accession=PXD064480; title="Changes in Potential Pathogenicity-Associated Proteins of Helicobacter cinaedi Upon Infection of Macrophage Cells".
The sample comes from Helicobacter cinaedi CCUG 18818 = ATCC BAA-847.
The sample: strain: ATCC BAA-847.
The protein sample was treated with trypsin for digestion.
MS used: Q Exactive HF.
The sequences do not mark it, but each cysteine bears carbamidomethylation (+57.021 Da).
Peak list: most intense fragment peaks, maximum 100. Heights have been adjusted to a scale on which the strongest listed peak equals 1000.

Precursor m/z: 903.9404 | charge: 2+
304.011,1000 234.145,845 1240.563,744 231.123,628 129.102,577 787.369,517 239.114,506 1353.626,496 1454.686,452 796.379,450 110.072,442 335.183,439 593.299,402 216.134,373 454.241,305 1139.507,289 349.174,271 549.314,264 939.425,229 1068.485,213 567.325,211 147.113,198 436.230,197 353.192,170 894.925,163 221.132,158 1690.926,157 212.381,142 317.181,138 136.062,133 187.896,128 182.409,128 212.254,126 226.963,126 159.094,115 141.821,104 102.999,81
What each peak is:
| m/z | ion |
|---|---|
| 234.145 | y2 |
| 1240.563 | y11 |
| 129.102 | y1-H2O |
| 787.369 | b14 2+ |
| 239.114 | internal HT |
| 1353.626 | y12 |
| 1454.686 | y13 |
| 796.379 | y14 2+ |
| 110.072 | imm(H) |
| 335.183 | b3-H2O |
| 593.299 | y5 |
| 216.134 | b2 |
| 454.241 | b4 |
| 1139.507 | y10 |
| 349.174 | y3 |
| 549.314 | b5-H2O |
| 939.425 | y8 |
| 567.325 | b5 |
| 147.113 | y1 |
| 436.230 | b4-H2O |
| 353.192 | b3 |
| 894.925 | prec-H2O 2+ |
Proposed sequence: SKHTITAESMQMLDSK
Posterior probability: 0.99
Chemical formula: C74H127N21O27S2
Calculated mass: 1805.8652 Da
Bond coverage: 10 of 15
Source protein: Single-stranded DNA-binding protein (ssb, A0AAI8ML66)
Neutral mass: 1805.866 Da